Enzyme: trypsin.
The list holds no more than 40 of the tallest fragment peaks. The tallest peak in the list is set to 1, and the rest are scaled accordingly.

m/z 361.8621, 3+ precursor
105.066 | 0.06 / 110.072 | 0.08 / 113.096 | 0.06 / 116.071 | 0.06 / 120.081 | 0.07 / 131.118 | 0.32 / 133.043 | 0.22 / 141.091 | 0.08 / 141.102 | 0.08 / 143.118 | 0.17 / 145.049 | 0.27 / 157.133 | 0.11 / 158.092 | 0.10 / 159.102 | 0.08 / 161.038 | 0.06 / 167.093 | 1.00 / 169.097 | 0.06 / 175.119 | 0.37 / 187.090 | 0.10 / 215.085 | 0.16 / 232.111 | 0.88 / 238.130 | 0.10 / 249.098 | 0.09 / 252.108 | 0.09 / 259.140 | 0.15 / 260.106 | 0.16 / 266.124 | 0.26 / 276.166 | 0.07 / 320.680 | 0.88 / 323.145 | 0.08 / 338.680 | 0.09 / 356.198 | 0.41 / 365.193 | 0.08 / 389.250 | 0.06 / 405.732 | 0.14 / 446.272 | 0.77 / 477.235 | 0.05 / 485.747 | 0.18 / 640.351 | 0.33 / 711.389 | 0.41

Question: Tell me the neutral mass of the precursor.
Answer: It is 1082.564 Da, since (m/z − 1.00728) × 3 gives that value.

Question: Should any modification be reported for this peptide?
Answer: Yes, the peptide has carbamidomethylation on C2 and carbamidomethylation on H5.

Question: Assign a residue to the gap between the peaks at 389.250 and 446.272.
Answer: Observed difference: 57.022. Matching residue: glycine (G). Residue mass: 57.021.

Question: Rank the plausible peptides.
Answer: LC[+57.0215]VAH[+57.0215]GITR
Confidence: 0.90

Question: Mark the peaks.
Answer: imm. H 110.072, imm. C(cam) 133.043, y(1)-NH3 158.092, y(1) 175.119, internal-C[+57.0215]V-CO 232.111, internal-AH[+57.0215]-CO 238.130, internal-H[+57.0215]G 252.108, y(2)-NH3 259.140, internal-C[+57.0215]V 260.106, internal-AH[+57.0215] 266.124, y(2) 276.166, y(5)(2+) 320.680, internal-AH[+57.0215]G 323.145, y(6)(2+) 356.198, internal-VAH[+57.0215] 365.193, y(3) 389.250, y(7)(2+) 405.732, y(4) 446.272, y(8)-NH3(2+) 477.235, y(8)(2+) 485.747, y(5) 640.351, y(6) 711.389

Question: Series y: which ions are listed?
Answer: y1, y2, y3, y4, y5, y6, y7 and y8.

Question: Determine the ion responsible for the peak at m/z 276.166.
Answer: Ion y(2) is the peak at m/z 276.166: the last 2 residues (TR), charge 1+.

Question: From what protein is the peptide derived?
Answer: Alpha-2u globulin (Mup4l4, F7EMS3), residues 156 to 164; number of other genes with the same peptide: 5.

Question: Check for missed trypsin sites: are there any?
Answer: No site was missed.